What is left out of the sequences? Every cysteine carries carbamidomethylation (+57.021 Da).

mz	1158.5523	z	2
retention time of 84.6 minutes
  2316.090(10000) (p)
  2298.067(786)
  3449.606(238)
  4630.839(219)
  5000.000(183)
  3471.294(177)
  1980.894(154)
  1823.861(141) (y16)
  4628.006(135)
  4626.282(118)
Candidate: YTIDHFVDAEGGELFGYLNR
ID confidence: tentative
Precursor neutral mass: 2315.090 Da

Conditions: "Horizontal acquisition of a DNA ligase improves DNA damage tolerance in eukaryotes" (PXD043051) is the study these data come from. Species: Adineta vaga. Sample details: material: whole animal soluble protein extract. Enzymatic digestion was performed using trypsin. Mass spectrometer: timsTOF Pro.